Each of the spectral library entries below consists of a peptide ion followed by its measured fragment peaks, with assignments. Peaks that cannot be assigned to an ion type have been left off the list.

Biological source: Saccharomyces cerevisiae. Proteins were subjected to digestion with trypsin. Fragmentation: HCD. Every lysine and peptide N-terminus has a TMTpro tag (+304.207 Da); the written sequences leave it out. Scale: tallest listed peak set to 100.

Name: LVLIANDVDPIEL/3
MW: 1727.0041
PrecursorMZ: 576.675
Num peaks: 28
183.149 22 int PI-CO
185.092 4 int DP-CO
186.087 5 int AN
211.143 10 int PI
213.087 4 int DP
230.077 6 int ND
243.134 49 y2-H2O
261.145 5 y2
301.114 10 int AND
305.214 5 cleaved tag
326.171 7 int DPI
329.145 4 int NDV
330.129 3 int DVD
340.186 12 int PIE
390.303 5 a1
414.197 4 int IAND
418.298 22 b1
444.172 6 int NDVD
471.279 4 y4
489.374 5 a2
517.367 53 b2
602.456 5 a3
630.451 100 b3
743.534 35 b4
814.572 11 b5
1043.641 8 b7
1044.643 10 b7 isotope
1257.738 7 b9
Certainty: confident, 99%